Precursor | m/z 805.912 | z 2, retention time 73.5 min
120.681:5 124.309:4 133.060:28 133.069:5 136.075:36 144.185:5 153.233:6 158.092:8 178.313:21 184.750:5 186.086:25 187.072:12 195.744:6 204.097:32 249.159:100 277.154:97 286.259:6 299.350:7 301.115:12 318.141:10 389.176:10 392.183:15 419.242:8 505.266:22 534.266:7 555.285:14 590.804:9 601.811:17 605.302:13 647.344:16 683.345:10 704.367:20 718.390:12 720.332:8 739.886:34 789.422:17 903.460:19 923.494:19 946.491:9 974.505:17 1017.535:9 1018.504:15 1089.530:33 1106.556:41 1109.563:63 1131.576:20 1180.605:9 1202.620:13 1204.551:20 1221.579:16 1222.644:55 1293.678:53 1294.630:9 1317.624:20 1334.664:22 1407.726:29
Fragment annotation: {"y1 +N": 133.060, "y2 +A": 204.097, "y3 +N": 318.141, "y4 +A": 389.176, "y11": 1106.556, "y12 +D": 1221.579, "y13 +L": 1334.664, "b2 +IY": 277.154, "b4 +LD": 505.266, "b8": 923.494, "b10 +GE": 1109.563, "b10(2+)": 555.285, "b11 +I": 1222.644, "b12 +A": 1293.678, "b12(2+)": 647.344, "b13 +N": 1407.726, "b13(2+)": 704.367, "b14(2+) +A": 739.886, "y2-H2O": 186.086, "y2-NH3": 187.072, "y3-NH3": 301.115, "y11-NH3": 1089.530, "y12-NH3": 1204.551, "y13-NH3": 1317.624, "a2": 249.159, "YLD internal": 392.183, "PAHL internal": 419.242, "PAHLGE internal": 605.302, "imm(Y)": 136.075}
Candidate: IYLDPAHLGEIANAN
Estimated confidence: 0.99
PTMs: none; Formula: C72H111N19O23; Calculated mass: 1609.8100 Da; Matched intensity: 76%; Specificity: one end was not made by the enzyme; Residues whose order the peaks leave open: I1-Y2, P5-L8, G9-E10

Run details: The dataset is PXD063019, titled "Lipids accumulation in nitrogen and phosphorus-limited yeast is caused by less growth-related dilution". The study's record names Yarrowia lipolytica and Rhodotorula toruloides. Proteolytic enzyme: trypsin. How were the ions fragmented? By HCD.